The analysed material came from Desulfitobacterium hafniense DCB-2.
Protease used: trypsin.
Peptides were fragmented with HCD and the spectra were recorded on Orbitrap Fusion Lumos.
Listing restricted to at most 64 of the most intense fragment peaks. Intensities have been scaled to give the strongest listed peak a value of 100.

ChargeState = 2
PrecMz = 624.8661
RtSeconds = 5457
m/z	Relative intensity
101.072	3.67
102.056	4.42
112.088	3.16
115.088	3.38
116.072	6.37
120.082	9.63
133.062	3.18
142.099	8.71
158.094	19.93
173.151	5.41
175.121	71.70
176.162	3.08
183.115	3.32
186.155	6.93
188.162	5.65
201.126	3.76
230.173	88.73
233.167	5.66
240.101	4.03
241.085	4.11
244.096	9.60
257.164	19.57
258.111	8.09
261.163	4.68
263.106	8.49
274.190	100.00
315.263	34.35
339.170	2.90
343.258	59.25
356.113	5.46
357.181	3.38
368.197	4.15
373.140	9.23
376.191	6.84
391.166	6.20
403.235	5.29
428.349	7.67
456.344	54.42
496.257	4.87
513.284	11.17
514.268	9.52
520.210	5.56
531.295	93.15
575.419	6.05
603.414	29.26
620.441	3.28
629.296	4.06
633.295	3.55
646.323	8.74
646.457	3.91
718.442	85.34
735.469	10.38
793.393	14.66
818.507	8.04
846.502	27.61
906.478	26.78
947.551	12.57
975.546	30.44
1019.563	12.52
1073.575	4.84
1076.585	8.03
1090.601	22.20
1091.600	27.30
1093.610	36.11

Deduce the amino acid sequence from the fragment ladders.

The precursor has m/z 624.8661 and charge 2+, which gives a neutral mass of 1247.718 Da.

y-ion ladder, read starting at the C-terminus, from H2O plus a proton (19.018):
y1 175.121: +156.103 = R
y2 274.190: +99.069 = V
y3 403.235: +129.045 = E
y4 531.295: +128.060 = Q
y5 646.323: +115.028 = D
y6 793.393: +147.070 = F
y7 906.478: +113.085 = L/I
Last y -> MH+ (whole peptide): 342.25 = L/I with the terminal +229.16

In the b series, reading runs from the N-terminus and begins at a proton (1.007):
b1 343.258: +342.251 = L/I with the terminal +229.16
b2 456.344: +113.086 = L/I
b3 603.414: +147.070 = F
b4 718.442: +115.028 = D
b5 846.502: +128.060 = Q
b6 975.546: +129.044 = E
MH+ - H2O - last b ion: 255.17 = a gap that fits R + V (order open)

The peptide matched here is (+229.16)-LLFDQEVR; its mass is calculated as 1247.708 Da. The mass differences alone cannot distinguish L from I.

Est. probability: 0.99
Labelled peaks: 101.072 = immonium Q | 102.056 = immonium E | 112.088 = immonium R-NH3 | 120.082 = immonium F | 158.094 = y1-NH3 | 175.121 = y1 | 230.173 = cleaved tag | 233.167 = int LF-CO | 240.101 = int QE-H2O | 244.096 = int DQ | 257.164 = y2-NH3 | 258.111 = int QE | 261.163 = int LF | 263.106 = int FD | 274.190 = y2 | 315.263 = a1 | 339.170 = int QEV-H2O | 343.258 = b1 | 357.181 = int QEV | 373.140 = int DQE | 376.191 = int LFD | 391.166 = int FDQ | 403.235 = y3 | 428.349 = a2 | 456.344 = b2 | 513.284 = y4-H2O | 514.268 = y4-NH3 | 520.210 = int FDQE | 531.295 = y4 | 575.419 = a3 | 603.414 = b3 | 629.296 = y5-NH3 | 646.323 = y5 | 718.442 = b4 | 793.393 = y6 | 818.507 = a5 | 846.502 = b5 | 906.478 = y7 | 947.551 = a6 | 975.546 = b6